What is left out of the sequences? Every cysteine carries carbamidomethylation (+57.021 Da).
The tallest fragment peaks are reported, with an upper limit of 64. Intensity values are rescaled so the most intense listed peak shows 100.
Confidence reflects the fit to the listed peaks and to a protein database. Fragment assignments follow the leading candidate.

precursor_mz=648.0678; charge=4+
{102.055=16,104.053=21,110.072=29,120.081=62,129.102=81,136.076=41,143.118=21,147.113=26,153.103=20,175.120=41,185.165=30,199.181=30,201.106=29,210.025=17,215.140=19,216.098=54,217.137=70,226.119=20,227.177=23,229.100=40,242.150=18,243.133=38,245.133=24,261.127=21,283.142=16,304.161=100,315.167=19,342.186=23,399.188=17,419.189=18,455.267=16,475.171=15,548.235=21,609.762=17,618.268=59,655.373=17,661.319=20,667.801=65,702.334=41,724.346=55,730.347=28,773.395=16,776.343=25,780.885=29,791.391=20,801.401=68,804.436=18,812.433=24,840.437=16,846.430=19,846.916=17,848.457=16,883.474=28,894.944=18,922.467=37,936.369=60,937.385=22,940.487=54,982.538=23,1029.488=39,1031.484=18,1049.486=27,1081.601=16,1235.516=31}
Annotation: 175.120 = y1 | 304.161 = y2 | 419.189 = y3 | 548.235 = y4 | 661.319 = y5 | 776.343 = y6 | 936.369 = y7 | 1235.516 = y10 | 618.268 = y10(2+) | 667.801 = y11(2+) | 724.346 = y12(2+) | 780.885 = y13(2+) | 894.944 = y15(2+) | 702.334 = b6 | 801.401 = b7 | 1029.488 = b9 | 609.762 = y10-NH3(2+) | 342.186 = internal-PMI | 455.267 = internal-PMIL | 102.055 = Imm-E | 104.053 = Imm-M
Rank 1: VKDTEEVPMILVGNKCDLEDER
P(correct): 0.99
Modifications: only the fixed ones | Monoisotopic mass: 2588.2462 Da | Error: -1.6 ppm | Protein: small monomeric GTPase (DPMN_121582, A0A9D4GQZ5) | Residues: 103-124 | Stretches of unproven order: V1-E6, P8-M9, G13-K15

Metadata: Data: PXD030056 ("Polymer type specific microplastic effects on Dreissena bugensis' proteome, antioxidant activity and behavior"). Taxonomy: Dreissena rostriformis bugensis. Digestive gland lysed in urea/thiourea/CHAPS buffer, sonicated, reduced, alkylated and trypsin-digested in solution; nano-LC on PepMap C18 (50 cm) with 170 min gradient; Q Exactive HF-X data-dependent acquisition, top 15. The sample: material: digestive gland. Protease used: trypsin. Run on Q Exactive HF-X.